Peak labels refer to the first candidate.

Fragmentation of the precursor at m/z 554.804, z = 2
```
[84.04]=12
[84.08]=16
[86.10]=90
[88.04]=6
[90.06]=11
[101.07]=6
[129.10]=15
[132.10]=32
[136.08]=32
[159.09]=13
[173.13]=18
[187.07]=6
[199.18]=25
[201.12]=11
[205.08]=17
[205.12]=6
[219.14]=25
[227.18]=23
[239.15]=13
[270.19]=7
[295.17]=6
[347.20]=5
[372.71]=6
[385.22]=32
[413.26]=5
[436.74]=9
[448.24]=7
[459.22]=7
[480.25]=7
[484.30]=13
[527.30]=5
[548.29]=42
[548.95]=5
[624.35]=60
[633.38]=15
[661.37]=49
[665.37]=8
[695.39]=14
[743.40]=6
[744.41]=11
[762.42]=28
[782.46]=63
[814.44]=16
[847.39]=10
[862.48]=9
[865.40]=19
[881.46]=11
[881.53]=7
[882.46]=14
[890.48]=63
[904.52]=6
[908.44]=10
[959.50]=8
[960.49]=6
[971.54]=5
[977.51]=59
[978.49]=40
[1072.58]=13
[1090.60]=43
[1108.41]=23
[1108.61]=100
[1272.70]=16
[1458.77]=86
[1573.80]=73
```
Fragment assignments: 132.10 y1 +L, 219.14 y2 +S, 347.20 y3 +Q, 448.24 y4 +T, 270.19 b2 +RL, 385.22 b3 +D, 548.29 b4 +Y, 661.37 b5 +I, 762.42 b6 +T, 890.48 b7 +Q, 977.51 b8 +S, 201.12 y2-H2O, 744.41 b6-H2O, 372.71 b6-H2O++, 436.74 b7-H2O++, 959.50 b8-H2O, 960.49 b8-NH3, 480.25 b8-H2O++, 633.38 a5, 862.48 a7, 1108.61 precursor, 84.04 Imm-Q-NH3, 86.10 Imm-L/I, 88.04 Imm-D, 101.07 Imm-Q, 136.08 Imm-Y
Top candidate: RLDYITQSL (confidence 99%)
Modified residues: none | Formula: C49H81N13O16 | Bond coverage: 7 of 8

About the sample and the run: The sample was prepared from Homo sapiens. The sample: run type: fraction series; strain: SK-N-MC expressing HLA-A*02:01; material: cells; health: Ewing sarcoma; treatment: untreated; extract: HLA class I peptides (bb7.2 immunoprecipitation); fraction: 2. No digest: the peptides were measured without adding a protease. Acquired on Orbitrap Fusion.